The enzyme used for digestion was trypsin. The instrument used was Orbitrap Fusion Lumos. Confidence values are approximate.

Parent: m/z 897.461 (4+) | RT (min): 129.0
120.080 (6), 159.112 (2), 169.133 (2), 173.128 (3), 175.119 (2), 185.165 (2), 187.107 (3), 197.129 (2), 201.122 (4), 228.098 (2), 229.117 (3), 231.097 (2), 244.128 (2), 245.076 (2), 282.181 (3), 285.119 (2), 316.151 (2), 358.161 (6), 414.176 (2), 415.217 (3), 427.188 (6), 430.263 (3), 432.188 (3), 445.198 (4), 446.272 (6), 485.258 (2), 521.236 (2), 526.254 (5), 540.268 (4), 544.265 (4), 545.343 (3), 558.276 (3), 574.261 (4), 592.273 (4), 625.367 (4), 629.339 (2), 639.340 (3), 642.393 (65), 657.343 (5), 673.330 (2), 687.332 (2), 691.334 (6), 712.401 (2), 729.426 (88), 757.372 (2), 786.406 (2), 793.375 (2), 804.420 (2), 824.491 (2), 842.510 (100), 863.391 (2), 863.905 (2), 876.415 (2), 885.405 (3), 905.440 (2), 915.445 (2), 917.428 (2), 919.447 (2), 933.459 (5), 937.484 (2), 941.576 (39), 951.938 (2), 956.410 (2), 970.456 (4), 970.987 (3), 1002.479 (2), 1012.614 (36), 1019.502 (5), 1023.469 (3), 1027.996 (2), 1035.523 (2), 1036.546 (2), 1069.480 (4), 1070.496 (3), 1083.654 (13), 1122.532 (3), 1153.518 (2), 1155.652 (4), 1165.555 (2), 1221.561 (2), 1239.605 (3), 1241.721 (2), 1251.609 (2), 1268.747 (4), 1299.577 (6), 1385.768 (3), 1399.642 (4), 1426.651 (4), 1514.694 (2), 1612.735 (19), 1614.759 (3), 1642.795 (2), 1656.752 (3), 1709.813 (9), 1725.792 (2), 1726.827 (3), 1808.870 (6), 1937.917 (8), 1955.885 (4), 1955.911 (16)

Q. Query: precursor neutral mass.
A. M = (m/z − 1.00728) × 4 = 3585.815 Da.

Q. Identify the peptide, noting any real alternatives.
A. VSIDELFESYDKGELTEVFGSGTAAVISPVGTLR [99%]

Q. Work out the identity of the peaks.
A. [(120.08, "Imm-F"), (159.11, "a2"), (169.13, "int PV-CO"), (173.13, "int SI-CO"), (175.12, "y1"), (187.11, "b2"), (197.13, "int PV"), (201.12, "int SI"), (229.12, "int ID"), (231.10, "int TE"), (244.13, "int DK"), (245.08, "int DE"), (282.18, "b3-H2O"), (316.15, "int SID"), (358.16, "int IDE"), (415.22, "b4"), (446.27, "y4"), (526.25, "b5-H2O"), (544.27, "b5"), (545.34, "y5"), (625.37, "y6-NH3"), (639.34, "b6-H2O"), (642.39, "y6"), (657.34, "b6"), (712.40, "y7-NH3"), (729.43, "y7"), (786.41, "b7-H2O"), (804.42, "b7"), (824.49, "y8-H2O"), (842.51, "y8"), (915.45, "b8-H2O"), (933.46, "b8"), (941.58, "y9"), (1002.48, "b9-H2O"), (1012.61, "y10"), (1028.00, "b18^2+"), (1083.65, "y11"), (1165.56, "b10-H2O"), (1241.72, "y13"), (1385.77, "y15"), (1612.74, "b14"), (1808.87, "b16-H2O"), (1937.92, "b17-H2O"), (1955.91, "b17")]

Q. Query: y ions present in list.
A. y1, y4, y5, y6, y7, y8, y9, y10, y11, y13 and y15.